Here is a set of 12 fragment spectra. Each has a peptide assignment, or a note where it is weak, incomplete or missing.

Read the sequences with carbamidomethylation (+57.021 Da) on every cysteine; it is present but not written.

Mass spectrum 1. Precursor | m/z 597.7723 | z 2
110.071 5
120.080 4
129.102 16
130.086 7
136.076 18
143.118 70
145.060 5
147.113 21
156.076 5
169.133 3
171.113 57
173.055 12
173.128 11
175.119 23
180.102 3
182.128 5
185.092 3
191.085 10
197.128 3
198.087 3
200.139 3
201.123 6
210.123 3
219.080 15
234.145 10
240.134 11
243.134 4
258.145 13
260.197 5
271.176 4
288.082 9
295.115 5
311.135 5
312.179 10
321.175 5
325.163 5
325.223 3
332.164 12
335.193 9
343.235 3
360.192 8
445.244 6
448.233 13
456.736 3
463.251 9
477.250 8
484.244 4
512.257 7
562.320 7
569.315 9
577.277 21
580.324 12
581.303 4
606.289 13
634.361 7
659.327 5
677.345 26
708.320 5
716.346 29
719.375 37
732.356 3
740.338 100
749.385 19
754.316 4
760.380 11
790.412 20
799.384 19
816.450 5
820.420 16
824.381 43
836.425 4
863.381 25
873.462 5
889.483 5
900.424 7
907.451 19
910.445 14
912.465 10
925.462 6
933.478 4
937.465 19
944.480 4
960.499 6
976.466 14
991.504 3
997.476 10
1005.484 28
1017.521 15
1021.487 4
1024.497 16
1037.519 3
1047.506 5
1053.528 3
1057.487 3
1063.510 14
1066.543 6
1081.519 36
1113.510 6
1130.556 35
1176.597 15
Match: DGDSADTCIIK
Confidence in the match: strong, 90%
Calculated mass: 1193.5234 Da
Annotation: 147.11 -> y1 | 260.20 -> y2 | 634.36 -> y5 | 749.39 -> y6 | 820.42 -> y7 | 907.45 -> y8 | 173.06 -> b2 | 288.08 -> b3 | 129.10 -> y1-H2O | 130.09 -> y1-NH3 | 732.36 -> y6-NH3 | 145.06 -> a2

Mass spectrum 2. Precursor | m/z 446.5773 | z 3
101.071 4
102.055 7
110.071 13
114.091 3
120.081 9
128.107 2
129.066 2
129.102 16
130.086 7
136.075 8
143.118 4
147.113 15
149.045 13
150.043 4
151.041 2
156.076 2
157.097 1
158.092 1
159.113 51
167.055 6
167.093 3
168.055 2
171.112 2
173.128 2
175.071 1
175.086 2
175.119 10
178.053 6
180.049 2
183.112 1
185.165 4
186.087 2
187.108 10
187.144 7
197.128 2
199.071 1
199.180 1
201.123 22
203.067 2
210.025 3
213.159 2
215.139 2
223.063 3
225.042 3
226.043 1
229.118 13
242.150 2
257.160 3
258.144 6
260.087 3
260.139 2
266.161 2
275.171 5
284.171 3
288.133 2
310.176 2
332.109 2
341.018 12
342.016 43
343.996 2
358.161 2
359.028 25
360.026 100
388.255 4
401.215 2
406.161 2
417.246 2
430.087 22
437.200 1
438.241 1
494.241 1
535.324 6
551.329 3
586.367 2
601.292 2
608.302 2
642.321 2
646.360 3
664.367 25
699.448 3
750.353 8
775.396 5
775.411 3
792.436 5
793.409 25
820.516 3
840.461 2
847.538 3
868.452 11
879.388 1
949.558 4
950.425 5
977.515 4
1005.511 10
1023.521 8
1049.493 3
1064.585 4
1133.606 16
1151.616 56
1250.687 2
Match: SVSDEIRPGLHK
Confidence in the match: very strong, 99%
Calculated mass: 1336.7099 Da
Annotation: 147.11 -> y1 | 284.17 -> y2 | 551.33 -> y5 | 820.52 -> y7 | 949.56 -> y8 | 1064.59 -> y9 | 1151.62 -> y10 | 1250.69 -> y11 | 187.11 -> b2 | 129.10 -> y1-H2O | 130.09 -> y1-NH3 | 266.16 -> y2-H2O | 1133.61 -> y10-H2O | 159.11 -> a2 | 332.11 -> int. SDE | 358.16 -> int. DEI | 102.06 -> Imm-E | 110.07 -> Imm-H

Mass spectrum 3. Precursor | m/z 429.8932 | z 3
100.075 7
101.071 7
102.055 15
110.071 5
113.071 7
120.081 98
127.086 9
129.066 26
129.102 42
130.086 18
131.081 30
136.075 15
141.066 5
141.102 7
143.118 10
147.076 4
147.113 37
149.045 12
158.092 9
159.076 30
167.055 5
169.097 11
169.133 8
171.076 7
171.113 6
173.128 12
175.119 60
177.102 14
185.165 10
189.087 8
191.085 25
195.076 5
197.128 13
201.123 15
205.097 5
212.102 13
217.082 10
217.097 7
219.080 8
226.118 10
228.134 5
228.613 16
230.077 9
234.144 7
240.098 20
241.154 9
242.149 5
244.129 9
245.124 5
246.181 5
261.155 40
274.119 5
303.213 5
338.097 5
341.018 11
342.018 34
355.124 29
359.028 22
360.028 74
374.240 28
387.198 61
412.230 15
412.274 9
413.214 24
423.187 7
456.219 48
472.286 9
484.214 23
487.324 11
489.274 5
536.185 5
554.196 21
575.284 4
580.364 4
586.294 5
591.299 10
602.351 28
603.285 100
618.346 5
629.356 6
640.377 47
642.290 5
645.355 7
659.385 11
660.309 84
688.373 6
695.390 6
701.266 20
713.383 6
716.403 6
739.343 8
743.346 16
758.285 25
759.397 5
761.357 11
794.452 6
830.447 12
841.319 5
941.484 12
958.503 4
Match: TDIQNLNADRK
Confidence in the match: strong, 90%
Calculated mass: 1286.6579 Da
Annotation: 147.11 -> y1 | 303.21 -> y2 | 489.27 -> y4 | 716.40 -> y6 | 830.45 -> y7 | 958.50 -> y8 | 217.08 -> b2 | 129.10 -> y1-H2O | 130.09 -> y1-NH3 | 586.29 -> y5-NH3 | 941.48 -> y8-NH3 | 189.09 -> a2 | 101.07 -> Imm-Q

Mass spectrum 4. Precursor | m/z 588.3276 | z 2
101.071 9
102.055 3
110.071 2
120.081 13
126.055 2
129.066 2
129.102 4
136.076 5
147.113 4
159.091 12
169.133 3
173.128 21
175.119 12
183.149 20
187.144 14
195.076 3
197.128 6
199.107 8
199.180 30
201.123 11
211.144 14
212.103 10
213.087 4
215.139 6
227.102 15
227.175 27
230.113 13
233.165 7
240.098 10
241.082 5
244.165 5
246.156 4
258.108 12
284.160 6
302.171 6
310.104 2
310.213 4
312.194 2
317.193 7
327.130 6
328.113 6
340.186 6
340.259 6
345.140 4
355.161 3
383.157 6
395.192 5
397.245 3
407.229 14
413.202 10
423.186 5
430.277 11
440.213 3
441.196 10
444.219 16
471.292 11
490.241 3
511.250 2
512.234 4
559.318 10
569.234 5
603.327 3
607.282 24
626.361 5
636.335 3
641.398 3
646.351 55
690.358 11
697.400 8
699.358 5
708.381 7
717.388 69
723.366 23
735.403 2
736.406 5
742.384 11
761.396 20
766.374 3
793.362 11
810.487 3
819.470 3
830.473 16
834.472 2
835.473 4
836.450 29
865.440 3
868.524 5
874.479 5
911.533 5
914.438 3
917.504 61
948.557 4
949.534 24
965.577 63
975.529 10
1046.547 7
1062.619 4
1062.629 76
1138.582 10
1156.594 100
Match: SITLASLM(ox)APR
Confidence in the match: strong, 90%
Calculated mass: 1174.6380 Da
Annotation: 175.12 -> y1 | 490.24 -> y4 | 603.33 -> y5 | 690.36 -> y6 | 761.40 -> y7 | 874.48 -> y8 | 975.53 -> y9 | 201.12 -> b2 | 302.17 -> b3 | 626.36 -> y6-CH4SO | 697.40 -> y7-CH4SO | 810.49 -> y8-CH4SO | 911.53 -> y9-CH4SO | 284.16 -> b3-H2O | 397.25 -> b4-H2O | 173.13 -> a2

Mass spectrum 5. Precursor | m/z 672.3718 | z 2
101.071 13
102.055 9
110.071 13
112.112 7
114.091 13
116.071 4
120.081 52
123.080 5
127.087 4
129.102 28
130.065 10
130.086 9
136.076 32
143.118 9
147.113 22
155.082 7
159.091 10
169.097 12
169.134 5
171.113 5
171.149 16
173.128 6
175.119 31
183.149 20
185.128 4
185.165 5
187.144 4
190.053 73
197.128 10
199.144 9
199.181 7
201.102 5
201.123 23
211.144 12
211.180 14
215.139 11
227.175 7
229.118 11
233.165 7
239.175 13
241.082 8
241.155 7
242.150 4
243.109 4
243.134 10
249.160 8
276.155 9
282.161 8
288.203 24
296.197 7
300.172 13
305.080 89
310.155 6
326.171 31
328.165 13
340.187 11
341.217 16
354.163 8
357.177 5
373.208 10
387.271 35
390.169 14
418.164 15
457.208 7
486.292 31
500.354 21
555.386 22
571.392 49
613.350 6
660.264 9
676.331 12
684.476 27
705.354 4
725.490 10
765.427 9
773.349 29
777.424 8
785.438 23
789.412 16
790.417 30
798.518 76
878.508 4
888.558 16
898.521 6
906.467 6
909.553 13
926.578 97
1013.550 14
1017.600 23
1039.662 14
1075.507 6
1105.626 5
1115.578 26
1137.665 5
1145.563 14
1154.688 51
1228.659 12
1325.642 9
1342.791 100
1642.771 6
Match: (ac)-M(ox)DLQNLAIVLR
Confidence in the match: very strong, 99%
Calculated mass: 1342.7279 Da
Annotation: 175.12 -> y1 | 288.20 -> y2 | 387.27 -> y3 | 500.35 -> y4 | 571.39 -> y5 | 684.48 -> y6 | 798.52 -> y7 | 926.58 -> y8 | 1039.66 -> y9 | 1154.69 -> y10 | 190.05 -> b1 | 305.08 -> b2 | 418.16 -> b3 | 660.26 -> b5 | 773.35 -> b6 | 909.55 -> y8-NH3 | 1137.67 -> y10-NH3 | 241.08 -> b2-CH4SO | 354.16 -> b3-CH4SO | 1105.63 -> b10-CH4SO | 390.17 -> a3 | 357.18 -> int. DLQ | 101.07 -> Imm-Q

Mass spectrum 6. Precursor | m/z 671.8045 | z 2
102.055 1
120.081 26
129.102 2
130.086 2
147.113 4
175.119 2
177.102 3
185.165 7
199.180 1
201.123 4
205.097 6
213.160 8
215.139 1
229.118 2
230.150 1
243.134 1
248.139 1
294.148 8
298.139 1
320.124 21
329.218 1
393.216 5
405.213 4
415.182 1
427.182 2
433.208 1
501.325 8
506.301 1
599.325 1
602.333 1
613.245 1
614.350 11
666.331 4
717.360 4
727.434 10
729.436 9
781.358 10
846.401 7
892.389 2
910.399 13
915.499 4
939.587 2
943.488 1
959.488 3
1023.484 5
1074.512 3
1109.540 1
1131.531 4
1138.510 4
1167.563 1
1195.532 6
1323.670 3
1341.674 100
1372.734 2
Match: FGDLEDCIVM(ox)K
Confidence in the match: very strong, 99%
Calculated mass: 1341.5945 Da
Annotation: 147.11 -> y1 | 294.15 -> y2 | 393.22 -> y3 | 506.30 -> y4 | 666.33 -> y5 | 781.36 -> y6 | 910.40 -> y7 | 1023.48 -> y8 | 1138.51 -> y9 | 1195.53 -> y10 | 205.10 -> b2 | 320.12 -> b3 | 433.21 -> b4 | 129.10 -> y1-H2O | 130.09 -> y1-NH3 | 230.15 -> y2-CH4SO | 329.22 -> y3-CH4SO | 602.33 -> y5-CH4SO | 717.36 -> y6-CH4SO | 846.40 -> y7-CH4SO | 892.39 -> y7-H2O | 959.49 -> y8-CH4SO | 1074.51 -> y9-CH4SO | 1131.53 -> y10-CH4SO | 177.10 -> a2 | 405.21 -> a4 | 415.18 -> int. GDLE | 102.06 -> Imm-E | 120.08 -> Imm-F

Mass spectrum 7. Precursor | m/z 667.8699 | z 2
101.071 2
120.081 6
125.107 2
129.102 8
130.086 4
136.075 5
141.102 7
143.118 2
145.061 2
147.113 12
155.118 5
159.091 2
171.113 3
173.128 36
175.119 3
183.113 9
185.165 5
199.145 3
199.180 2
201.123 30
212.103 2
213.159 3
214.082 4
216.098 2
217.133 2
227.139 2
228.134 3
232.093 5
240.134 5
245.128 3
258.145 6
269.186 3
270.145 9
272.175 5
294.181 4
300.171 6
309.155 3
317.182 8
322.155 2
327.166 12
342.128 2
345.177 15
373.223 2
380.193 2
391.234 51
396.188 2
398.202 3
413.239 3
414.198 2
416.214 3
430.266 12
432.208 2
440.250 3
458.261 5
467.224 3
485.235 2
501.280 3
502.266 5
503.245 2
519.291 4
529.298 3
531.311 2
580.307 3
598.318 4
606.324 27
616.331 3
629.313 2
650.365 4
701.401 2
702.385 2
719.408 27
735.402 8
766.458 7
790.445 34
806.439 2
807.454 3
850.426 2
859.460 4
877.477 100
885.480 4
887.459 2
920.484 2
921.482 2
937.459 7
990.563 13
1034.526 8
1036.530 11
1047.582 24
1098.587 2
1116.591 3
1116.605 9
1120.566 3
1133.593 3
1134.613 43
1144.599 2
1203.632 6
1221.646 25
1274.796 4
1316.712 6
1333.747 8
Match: LSSGLSALSQPFK
Confidence in the match: very strong, 99%
Calculated mass: 1333.7242 Da
Annotation: 147.11 -> y1 | 294.18 -> y2 | 391.23 -> y3 | 519.29 -> y4 | 606.32 -> y5 | 719.41 -> y6 | 790.45 -> y7 | 877.48 -> y8 | 990.56 -> y9 | 1047.58 -> y10 | 1134.61 -> y11 | 1221.65 -> y12 | 201.12 -> b2 | 345.18 -> b4 | 458.26 -> b5 | 616.33 -> b7 | 129.10 -> y1-H2O | 130.09 -> y1-NH3 | 373.22 -> y3-H2O | 501.28 -> y4-H2O | 502.27 -> y4-NH3 | 701.40 -> y6-H2O | 702.39 -> y6-NH3 | 859.46 -> y8-H2O | 1116.61 -> y11-H2O | 1203.63 -> y12-H2O | 183.11 -> b2-H2O | 270.15 -> b3-H2O | 327.17 -> b4-H2O | 440.25 -> b5-H2O | 598.32 -> b7-H2O | 173.13 -> a2 | 317.18 -> a4 | 430.27 -> a5 | 143.12 -> int. GL-CO | 145.06 -> int. SG | 171.11 -> int. GL | 214.08 -> int. SSG-H2O | 216.10 -> int. SQ | 217.13 -> int. PF-CO | 232.09 -> int. SSG | 240.13 -> int. SGL-H2O | 245.13 -> int. PF | 258.15 -> int. SGL | 101.07 -> Imm-Q | 120.08 -> Imm-F

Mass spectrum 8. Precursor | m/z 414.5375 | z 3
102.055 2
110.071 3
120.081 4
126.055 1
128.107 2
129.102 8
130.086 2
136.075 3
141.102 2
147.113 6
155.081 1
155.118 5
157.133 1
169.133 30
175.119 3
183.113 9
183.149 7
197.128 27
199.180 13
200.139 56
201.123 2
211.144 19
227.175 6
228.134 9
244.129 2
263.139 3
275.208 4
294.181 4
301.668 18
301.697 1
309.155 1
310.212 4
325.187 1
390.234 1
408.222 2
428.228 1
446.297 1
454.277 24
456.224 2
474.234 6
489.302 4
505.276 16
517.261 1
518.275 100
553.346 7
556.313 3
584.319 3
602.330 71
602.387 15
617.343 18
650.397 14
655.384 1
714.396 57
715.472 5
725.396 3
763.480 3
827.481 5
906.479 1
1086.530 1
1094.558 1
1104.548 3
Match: M(ox)STNHVYVFK
Confidence in the match: strong, 90%
Calculated mass: 1240.5910 Da
Annotation: 147.11 -> y1 | 294.18 -> y2 | 197.13 -> y3 2+ | 556.31 -> y4 | 655.38 -> y5 | 906.48 -> y7 | 1094.56 -> y9 | 129.10 -> y1-H2O | 130.09 -> y1-NH3 | 110.07 -> Imm-H | 120.08 -> Imm-F | 136.08 -> Imm-Y

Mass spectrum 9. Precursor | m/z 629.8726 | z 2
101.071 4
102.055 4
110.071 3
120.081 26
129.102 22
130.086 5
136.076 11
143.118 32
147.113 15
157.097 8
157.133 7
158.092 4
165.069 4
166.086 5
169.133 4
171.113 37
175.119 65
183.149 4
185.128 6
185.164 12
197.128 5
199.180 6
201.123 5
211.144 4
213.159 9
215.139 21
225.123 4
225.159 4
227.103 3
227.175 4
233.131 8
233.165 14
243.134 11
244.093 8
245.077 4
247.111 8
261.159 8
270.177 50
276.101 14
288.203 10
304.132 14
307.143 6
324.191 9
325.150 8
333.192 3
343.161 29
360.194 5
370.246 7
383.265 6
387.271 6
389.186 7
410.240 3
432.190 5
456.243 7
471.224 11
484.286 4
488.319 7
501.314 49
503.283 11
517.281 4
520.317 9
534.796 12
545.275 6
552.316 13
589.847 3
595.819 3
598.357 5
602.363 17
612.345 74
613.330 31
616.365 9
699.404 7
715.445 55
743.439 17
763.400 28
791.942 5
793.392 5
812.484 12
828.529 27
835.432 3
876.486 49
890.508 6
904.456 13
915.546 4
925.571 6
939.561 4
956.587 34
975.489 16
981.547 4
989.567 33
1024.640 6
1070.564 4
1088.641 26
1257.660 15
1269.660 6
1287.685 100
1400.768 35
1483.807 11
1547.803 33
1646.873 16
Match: AVVLLM(ox)LGGIEK
Confidence in the match: very strong, 99%
Calculated mass: 1257.7366 Da
Annotation: 147.11 -> y1 | 503.28 -> y5 | 616.37 -> y6 | 763.40 -> y7 | 876.49 -> y8 | 989.57 -> y9 | 1088.64 -> y10 | 171.11 -> b2 | 383.27 -> b4 | 129.10 -> y1-H2O | 130.09 -> y1-NH3 | 598.36 -> y6-H2O | 699.40 -> y7-CH4SO | 812.48 -> y8-CH4SO | 925.57 -> y9-CH4SO | 1024.64 -> y10-CH4SO | 143.12 -> a2 | 102.06 -> Imm-E

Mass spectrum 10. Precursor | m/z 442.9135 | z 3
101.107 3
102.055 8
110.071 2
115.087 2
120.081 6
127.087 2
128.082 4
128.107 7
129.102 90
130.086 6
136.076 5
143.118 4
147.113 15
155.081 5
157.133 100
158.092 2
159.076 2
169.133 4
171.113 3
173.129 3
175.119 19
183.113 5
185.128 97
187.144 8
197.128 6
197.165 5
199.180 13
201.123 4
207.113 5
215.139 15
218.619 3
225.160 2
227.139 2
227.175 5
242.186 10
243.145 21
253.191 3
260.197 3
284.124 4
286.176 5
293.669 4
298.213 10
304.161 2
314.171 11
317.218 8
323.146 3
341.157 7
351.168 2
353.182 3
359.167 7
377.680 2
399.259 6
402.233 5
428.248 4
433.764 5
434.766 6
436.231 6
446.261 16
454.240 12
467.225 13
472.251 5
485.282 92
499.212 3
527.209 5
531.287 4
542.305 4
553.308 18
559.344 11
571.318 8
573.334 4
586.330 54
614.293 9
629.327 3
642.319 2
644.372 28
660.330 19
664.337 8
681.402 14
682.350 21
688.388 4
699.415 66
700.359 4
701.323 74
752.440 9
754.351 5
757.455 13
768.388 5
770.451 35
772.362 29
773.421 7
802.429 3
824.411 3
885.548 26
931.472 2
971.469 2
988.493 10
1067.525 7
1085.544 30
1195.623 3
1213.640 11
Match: LKPGENEIEGLK
Confidence in the match: strong, 90%
Calculated mass: 1325.7191 Da
Annotation: 147.11 -> y1 | 260.20 -> y2 | 317.22 -> y3 | 446.26 -> y4 | 559.34 -> y5 | 688.39 -> y6 | 802.43 -> y7 | 931.47 -> y8 | 988.49 -> y9 | 1085.54 -> y10 | 1213.64 -> y11 | 242.19 -> b2 | 768.39 -> b7 | 1067.53 -> b10 | 129.10 -> y1-H2O | 130.09 -> y1-NH3 | 428.25 -> y4-H2O | 971.47 -> y9-NH3 | 1195.62 -> y11-H2O | 225.16 -> b2-NH3 | 101.11 -> Imm-K | 102.06 -> Imm-E

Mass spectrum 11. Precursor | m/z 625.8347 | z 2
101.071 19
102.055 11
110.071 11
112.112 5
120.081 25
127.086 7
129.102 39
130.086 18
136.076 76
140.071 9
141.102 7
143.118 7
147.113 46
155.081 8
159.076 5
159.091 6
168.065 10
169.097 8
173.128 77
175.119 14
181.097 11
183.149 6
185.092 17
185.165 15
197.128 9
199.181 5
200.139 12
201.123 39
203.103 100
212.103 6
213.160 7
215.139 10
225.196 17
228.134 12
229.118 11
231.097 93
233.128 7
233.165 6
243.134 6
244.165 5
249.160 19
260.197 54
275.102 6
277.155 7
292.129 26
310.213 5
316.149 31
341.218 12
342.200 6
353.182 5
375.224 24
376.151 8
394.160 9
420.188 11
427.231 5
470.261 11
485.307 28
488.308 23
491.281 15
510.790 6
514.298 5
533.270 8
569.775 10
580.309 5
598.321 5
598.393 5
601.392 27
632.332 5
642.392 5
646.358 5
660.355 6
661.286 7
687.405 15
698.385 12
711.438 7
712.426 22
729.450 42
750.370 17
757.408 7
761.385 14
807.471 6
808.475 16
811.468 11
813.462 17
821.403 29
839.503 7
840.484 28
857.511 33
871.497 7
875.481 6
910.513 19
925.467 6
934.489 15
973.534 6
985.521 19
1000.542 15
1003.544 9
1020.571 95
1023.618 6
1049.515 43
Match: TEYALNEVALK
Confidence in the match: moderate, 65%
Other contenders: TEAYLNEVALK, very weak, 10%; another sequence or form, very weak, 25%
Annotation, assuming the first: 147.11 -> y1 | 260.20 -> y2 | 857.51 -> y8 | 1020.57 -> y9 | 510.79 -> y9 2+ | 231.10 -> b2 | 394.16 -> b3 | 129.10 -> y1-H2O | 130.09 -> y1-NH3 | 839.50 -> y8-H2O | 840.48 -> y8-NH3 | 1003.54 -> y9-NH3 | 376.15 -> b3-H2O | 203.10 -> a2 | 102.06 -> Imm-E | 136.08 -> Imm-Y

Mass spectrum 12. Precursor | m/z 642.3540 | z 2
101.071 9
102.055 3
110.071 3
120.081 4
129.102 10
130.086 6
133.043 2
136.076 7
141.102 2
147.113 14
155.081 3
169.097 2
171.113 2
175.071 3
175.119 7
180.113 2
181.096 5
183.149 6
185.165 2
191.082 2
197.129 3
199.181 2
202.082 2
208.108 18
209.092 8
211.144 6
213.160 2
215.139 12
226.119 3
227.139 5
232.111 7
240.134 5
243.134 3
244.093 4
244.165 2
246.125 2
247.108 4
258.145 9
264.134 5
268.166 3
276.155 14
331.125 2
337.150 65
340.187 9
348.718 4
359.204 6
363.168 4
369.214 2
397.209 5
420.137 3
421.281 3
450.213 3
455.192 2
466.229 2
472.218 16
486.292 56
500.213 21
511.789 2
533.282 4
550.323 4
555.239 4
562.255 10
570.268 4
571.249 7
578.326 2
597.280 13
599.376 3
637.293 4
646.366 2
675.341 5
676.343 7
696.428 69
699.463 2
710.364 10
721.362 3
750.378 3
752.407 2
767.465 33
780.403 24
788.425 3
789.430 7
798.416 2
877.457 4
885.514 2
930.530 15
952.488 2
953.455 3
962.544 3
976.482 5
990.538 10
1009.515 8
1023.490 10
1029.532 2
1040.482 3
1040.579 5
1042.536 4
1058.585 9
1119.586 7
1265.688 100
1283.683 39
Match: QPQYAPLPIEK
Confidence in the match: very strong, 99%
Calculated mass: 1282.6921 Da
Annotation: 147.11 -> y1 | 276.16 -> y2 | 486.29 -> y4 | 599.38 -> y5 | 696.43 -> y6 | 348.72 -> y6 2+ | 767.47 -> y7 | 930.53 -> y8 | 1058.59 -> y9 | 578.33 -> y10 2+ | 226.12 -> b2 | 798.42 -> b7 | 129.10 -> y1-H2O | 130.09 -> y1-NH3 | 258.15 -> y2-H2O | 1040.58 -> y9-H2O | 208.11 -> b2-H2O | 209.09 -> b2-NH3 | 337.15 -> b3-NH3 | 500.21 -> b4-NH3 | 570.27 -> b5-H2O | 571.25 -> b5-NH3 | 780.40 -> b7-H2O | 877.46 -> b8-H2O | 990.54 -> b9-H2O | 1119.59 -> b10-H2O | 101.07 -> a1 | 141.10 -> int. AP-CO | 169.10 -> int. AP | 183.15 -> int. PL-CO | 211.14 -> int. PL | 215.14 -> int. IE-CO | 243.13 -> int. IE | 340.19 -> int. PIE | 363.17 -> int. QYA | 421.28 -> int. PLPI | 550.32 -> int. PLPIE | 102.06 -> Imm-E | 136.08 -> Imm-Y

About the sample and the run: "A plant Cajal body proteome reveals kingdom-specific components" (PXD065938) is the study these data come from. Species: Nicotiana benthamiana. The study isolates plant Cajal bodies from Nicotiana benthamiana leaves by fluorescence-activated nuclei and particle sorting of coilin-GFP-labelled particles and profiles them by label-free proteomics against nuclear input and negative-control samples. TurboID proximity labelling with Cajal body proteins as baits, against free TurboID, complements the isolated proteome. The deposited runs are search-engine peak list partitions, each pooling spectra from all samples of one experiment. Proteolytic enzyme: trypsin. Where isotope peaks gave a fragment's charge, it was converted to its singly charged m/z.